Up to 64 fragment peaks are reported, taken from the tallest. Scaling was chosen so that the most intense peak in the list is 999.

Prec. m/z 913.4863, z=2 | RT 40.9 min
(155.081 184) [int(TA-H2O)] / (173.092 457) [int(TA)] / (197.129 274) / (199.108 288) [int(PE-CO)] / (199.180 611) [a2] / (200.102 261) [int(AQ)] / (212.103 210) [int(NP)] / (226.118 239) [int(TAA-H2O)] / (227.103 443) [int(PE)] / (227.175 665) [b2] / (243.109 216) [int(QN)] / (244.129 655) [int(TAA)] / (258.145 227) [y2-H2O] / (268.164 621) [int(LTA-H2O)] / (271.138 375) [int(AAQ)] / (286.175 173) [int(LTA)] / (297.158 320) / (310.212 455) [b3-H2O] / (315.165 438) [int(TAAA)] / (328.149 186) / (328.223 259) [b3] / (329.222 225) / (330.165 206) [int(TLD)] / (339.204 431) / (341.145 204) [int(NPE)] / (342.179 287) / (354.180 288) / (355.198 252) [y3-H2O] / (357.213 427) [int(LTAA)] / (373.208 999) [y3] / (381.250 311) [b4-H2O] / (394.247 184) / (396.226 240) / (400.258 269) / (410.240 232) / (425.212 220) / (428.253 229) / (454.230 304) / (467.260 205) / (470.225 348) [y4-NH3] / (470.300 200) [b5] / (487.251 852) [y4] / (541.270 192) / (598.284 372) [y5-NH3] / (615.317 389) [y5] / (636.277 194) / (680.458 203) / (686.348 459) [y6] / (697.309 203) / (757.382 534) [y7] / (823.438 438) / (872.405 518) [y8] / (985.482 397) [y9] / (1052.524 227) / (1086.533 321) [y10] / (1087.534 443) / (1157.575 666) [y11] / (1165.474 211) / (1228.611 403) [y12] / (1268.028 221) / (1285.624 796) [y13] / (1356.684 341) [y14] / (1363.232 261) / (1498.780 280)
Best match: ILTAAAGAATLDAAQNPEK 0.99
Chemical formula: C78H132N22O28
Calculated monoisotopic mass: 1824.9581 Da
Precursor error: -0.1 ppm
Explained intensity: 70%
Bonds covered: 14 of 18
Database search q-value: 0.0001
Species: Madurella mycetomatis

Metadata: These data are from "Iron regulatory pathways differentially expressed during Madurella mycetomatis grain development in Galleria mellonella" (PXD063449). Taxon: Madurella mycetomatis. The digestion used trypsin. Instrument: Q Exactive; fragmentation: HCD.